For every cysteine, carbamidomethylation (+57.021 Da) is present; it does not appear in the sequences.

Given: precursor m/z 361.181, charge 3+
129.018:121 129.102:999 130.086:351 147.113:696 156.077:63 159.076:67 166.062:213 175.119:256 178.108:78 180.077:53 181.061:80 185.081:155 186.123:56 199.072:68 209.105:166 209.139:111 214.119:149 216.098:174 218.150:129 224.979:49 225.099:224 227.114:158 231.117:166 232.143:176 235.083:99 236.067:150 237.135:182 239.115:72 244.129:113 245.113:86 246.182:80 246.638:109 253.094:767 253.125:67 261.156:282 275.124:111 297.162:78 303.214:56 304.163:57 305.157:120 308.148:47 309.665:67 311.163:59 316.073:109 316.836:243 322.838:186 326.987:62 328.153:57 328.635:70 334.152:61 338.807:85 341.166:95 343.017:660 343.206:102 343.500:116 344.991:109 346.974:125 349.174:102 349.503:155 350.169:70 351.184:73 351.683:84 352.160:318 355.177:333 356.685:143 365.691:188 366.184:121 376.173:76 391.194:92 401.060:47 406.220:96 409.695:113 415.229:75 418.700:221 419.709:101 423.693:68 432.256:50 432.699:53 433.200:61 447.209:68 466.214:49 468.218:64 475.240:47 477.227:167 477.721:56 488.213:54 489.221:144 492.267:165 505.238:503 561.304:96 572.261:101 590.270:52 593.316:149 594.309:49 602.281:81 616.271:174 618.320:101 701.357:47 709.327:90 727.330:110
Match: DHVHTHHAK - confident, 99%
PTMs: none | Calculated mass: 1080.5213 Da | Cleavages seen: 8 of 8 | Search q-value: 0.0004 | Protein: Cystatin fetuin-B-type domain-containing protein (A0A8P4G3X5) | Location: 353-361 | Taxon: Dicentrarchus labrax | Specificity: one end was not made by the enzyme
Fragment assignments:
- y1-18, 129.102
- b2, 253.094
- y1, 147.113
- y1-17, 130.086
- prec-18(3+), 355.177
- b3, 352.160
- a2, 225.099
- y6(2+), 365.691
- y8(3+), 322.838
- y4, 492.267
- y5, 593.316
- b4, 489.221
- y6-18(2+), 356.685
- y2, 218.150
- y6(3+), 244.129
- b6, 727.330
- y4(2+), 246.638
- b5-18, 572.261
- b2-18, 235.083
- y7-18(2+), 406.220
- b4(2+), 245.113
- y3(2+), 178.108
- y5(2+), 297.162
- int. HTH, 376.173
- y7(2+), 415.229
- int. THHA, 447.209
- b7-18(2+), 423.693
- b8(2+), 468.218
- b3-18, 334.152
- b7(2+), 432.699
- b5, 590.270
- y4-17, 475.240

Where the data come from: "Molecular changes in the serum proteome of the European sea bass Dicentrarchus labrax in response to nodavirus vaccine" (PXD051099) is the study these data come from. The material is from Dicentrarchus labrax. Conditions of this sample: material: blood serum. Peptides were produced with trypsin as the protease. Spectra from Orbitrap Exploris 480.